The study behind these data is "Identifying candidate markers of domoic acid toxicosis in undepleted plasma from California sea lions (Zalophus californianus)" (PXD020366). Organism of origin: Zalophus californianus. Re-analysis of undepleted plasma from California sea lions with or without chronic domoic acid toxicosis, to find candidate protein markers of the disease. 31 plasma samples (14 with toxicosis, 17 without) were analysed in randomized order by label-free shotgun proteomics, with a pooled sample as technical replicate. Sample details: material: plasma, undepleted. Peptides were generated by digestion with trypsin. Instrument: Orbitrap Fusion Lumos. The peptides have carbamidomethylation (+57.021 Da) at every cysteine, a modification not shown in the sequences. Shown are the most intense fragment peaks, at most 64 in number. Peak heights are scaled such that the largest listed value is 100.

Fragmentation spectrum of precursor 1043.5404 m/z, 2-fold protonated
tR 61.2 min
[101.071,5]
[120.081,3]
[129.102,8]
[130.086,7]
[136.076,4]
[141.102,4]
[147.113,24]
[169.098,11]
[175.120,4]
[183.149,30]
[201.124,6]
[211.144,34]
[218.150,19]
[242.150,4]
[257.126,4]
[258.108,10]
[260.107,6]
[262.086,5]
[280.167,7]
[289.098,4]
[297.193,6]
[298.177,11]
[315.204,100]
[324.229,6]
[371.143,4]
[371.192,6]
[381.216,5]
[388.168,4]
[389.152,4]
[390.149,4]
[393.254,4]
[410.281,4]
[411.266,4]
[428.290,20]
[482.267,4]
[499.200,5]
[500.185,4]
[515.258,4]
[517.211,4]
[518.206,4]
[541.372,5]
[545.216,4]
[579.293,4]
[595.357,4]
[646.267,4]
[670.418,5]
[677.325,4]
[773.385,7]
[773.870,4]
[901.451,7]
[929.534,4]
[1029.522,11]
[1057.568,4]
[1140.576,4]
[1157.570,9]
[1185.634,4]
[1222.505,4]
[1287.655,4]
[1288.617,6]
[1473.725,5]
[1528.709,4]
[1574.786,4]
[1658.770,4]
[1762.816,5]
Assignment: LPLSTTCQQQMQELLPAK - 95%
Modified residues: only the fixed ones
Elemental formula: C89H152N24O29S2
Calculated monoisotopic mass: 2085.0598 Da
Intensity explained: 84%
Backbone bonds with an ion: 16 of 17
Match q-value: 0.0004
Protein's organism: Zalophus californianus
Order not fixed by the main ion series: L1-P2
Fragment matches:
[101.071,5] [imm. Q]
[120.081,3] [n/a]
[129.102,8] [y1-H2O]
[130.086,7] [y1-NH3]
[136.076,4] [n/a]
[141.102,4] [internal-PA-CO]
[147.113,24] [y1]
[169.098,11] [internal-PA]
[175.120,4] [n/a]
[183.149,30] [a2]
[201.124,6] [y2-NH3]
[211.144,34] [b2]
[218.150,19] [y2]
[242.150,4] [n/a]
[257.126,4] [internal-QQ]
[258.108,10] [internal-QE]
[260.107,6] [internal-QM]
[262.086,5] [internal-TC]
[280.167,7] [n/a]
[289.098,4] [internal-CQ]
[297.193,6] [y3-H2O]
[298.177,11] [y3-NH3]
[315.204,100] [y3]
[324.229,6] [b3]
[371.143,4] [internal-MQE-H2O]
[371.192,6] [internal-QEL]
[381.216,5] [n/a]
[388.168,4] [internal-QQM]
[389.152,4] [internal-MQE]
[390.149,4] [internal-TCQ]
[393.254,4] [b4-H2O]
[410.281,4] [y4-H2O]
[411.266,4] [b4]
[428.290,20] [y4]
[482.267,4] [n/a]
[499.200,5] [n/a]
[500.185,4] [n/a]
[515.258,4] [n/a]
[517.211,4] [internal-QMQE]
[518.206,4] [internal-TCQQ]
[541.372,5] [y5]
[545.216,4] [internal-CQQQ]
[579.293,4] [n/a]
[595.357,4] [b6-H2O]
[646.267,4] [n/a]
[670.418,5] [y6]
[677.325,4] [n/a]
[773.385,7] [b7]
[773.870,4] [n/a]
[901.451,7] [b8]
[929.534,4] [n/a]
[1029.522,11] [b9]
[1057.568,4] [y9]
[1140.576,4] [n/a]
[1157.570,9] [b10]
[1185.634,4] [y10]
[1222.505,4] [n/a]
[1287.655,4] [n/a]
[1288.617,6] [b11]
[1473.725,5] [y12]
[1528.709,4] [n/a]
[1574.786,4] [y13]
[1658.770,4] [b14]
[1762.816,5] [n/a]